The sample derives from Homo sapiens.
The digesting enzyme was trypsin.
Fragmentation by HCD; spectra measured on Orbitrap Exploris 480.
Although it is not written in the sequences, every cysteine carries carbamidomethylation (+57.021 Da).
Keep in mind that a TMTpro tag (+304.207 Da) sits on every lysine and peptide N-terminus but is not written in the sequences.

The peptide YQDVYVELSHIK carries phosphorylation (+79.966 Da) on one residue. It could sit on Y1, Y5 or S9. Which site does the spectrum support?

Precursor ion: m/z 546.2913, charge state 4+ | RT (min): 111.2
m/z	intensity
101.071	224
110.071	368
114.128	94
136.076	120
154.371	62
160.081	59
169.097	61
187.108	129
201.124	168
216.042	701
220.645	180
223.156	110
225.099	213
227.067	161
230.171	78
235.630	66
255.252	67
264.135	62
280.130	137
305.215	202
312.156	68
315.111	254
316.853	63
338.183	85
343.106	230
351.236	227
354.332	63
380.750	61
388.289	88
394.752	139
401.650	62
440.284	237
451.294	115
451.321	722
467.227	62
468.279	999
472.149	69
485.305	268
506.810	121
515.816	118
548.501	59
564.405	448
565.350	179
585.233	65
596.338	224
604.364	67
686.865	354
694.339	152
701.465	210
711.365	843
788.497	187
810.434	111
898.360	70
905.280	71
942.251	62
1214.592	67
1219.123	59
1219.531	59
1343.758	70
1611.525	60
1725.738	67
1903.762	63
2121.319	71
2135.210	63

b1 at 468.279, y8++ at 686.865 and b3 at 711.365: consistent with Y5, not with Y1. Supporting ion data: y4++ at 394.752, y7++ at 565.350 and y4 at 788.497. Fit: Y5, not S9. Y5 is the modified position, so the peptide reads YQDVY[Phospho]VELSHIK.

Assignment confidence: high
Annotation:
101.071  Q immonium
110.071  H immonium
136.076  Y immonium
201.124  internal LS
216.042  Y(ph) immonium
225.099  internal SH
305.215  intact tag
315.111  internal VY[Phospho]-CO
338.183  internal LSH
343.106  internal VY[Phospho]
351.236  y3++
394.752  y4++
440.284  a1
451.294  y5++
451.321  y1
467.227  internal ELSH
468.279  b1
472.149  internal Y[Phospho]VE
506.810  y6-H2O++
515.816  y6++
564.405  y2
565.350  y7++
585.233  internal Y[Phospho]VEL
596.338  b2
686.865  y8++
694.339  b3-NH3
701.465  y3
711.365  b3
788.497  y4
810.434  b4